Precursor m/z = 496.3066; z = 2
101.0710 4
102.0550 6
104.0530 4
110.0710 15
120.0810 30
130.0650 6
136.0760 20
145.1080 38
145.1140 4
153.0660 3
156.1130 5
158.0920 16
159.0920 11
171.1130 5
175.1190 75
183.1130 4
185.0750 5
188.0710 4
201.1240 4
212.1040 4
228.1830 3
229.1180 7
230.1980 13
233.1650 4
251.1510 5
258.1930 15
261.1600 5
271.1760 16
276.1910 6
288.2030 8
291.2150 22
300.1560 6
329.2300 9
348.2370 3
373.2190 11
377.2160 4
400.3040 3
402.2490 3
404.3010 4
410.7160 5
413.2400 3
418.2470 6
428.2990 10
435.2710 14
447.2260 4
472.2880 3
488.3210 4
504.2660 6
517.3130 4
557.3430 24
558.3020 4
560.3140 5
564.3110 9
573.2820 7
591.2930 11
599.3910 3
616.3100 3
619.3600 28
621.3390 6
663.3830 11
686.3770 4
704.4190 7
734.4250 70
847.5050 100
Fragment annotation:
y1 +R	175.1190
y2 +L	288.2030
y3 +F	435.2710
y4 +E	564.3110
y5 +V	663.3830
y6 +A	734.4250
b1 +[+144.1021]-I	258.1930
b2 +A	329.2300
b3 +V	428.2990
b4 +E	557.3430
y1-NH3	158.0920
y2-NH3	271.1760
y3-NH3	418.2470
a1	230.1980
a3	400.3040
internal-AV	171.1130
internal-VE-CO	201.1240
internal-VE	229.1180
internal-FL-CO	233.1650
internal-FL	261.1600
internal-AVE	300.1560
internal-AVEF	447.2260
imm(E)	102.0550
imm(F)	120.0810
whole tag	145.1080
Top hit: [+144.1021]-IAVEFLR (confidence 0.99)
Modifications: an iTRAQ 4-plex tag on the N-terminus; Molecular formula: C44[13C]3H78N11[15N]O11; Calculated monoisotopic mass: 990.5984 Da; Precursor error: +0.2 ppm; Intensity explained: 54%; Protein match: COMM domain-containing protein 2 (Commd2, Q8BXC6); Protein's organism: Mus musculus; Residues the ladder does not order: none

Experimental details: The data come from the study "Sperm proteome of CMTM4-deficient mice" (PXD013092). Sample organism: Mus musculus. Sample conditions: material: sperm; itraq mix: Cmtm4 knockout and wild type. The protease used was trypsin. The mass spectrometer was Q Exactive.